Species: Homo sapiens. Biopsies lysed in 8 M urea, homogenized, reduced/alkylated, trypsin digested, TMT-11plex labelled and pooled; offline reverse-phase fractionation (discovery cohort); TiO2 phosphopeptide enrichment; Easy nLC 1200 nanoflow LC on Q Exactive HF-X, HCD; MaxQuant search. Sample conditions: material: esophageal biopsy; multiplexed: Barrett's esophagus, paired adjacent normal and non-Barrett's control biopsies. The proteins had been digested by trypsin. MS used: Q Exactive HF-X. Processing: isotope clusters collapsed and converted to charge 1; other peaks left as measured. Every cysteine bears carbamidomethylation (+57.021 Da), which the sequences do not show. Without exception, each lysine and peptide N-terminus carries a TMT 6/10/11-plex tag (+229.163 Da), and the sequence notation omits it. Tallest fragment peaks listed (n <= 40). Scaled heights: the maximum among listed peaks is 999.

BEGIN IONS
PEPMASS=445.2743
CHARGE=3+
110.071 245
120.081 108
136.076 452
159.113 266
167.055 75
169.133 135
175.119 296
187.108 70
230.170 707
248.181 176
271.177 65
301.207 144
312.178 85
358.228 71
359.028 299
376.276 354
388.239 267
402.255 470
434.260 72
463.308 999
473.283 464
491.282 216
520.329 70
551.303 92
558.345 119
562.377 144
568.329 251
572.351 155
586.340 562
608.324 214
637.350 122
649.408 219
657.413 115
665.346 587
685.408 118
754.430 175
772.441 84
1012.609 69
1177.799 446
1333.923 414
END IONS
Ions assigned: tag ion = 230.170, b(1) = 301.207, y(1) = 376.276, b(2) = 402.255, y(2) = 463.308, a(4) = 558.345, y(3) = 562.377, b(4)-H2O = 568.329, b(4) = 586.340, y(4) = 649.408, a(5) = 657.413, b(5) = 685.408, b(6)-H2O = 754.430, b(6) = 772.441
Putative IDs:
  ATPSVSVSK (prob. 99%)
Chemical formula: C53[13C]8H106N12[15N]2O18 | Precursor mass error: -0.6 ppm | Bond coverage: 7 of 8 | Source protein: Lipopolysaccharide-responsive and beige-like anchor protein (LRBA, P50851) | Protein positions: 1666-1674 | Residues the ladder does not order: P3-S4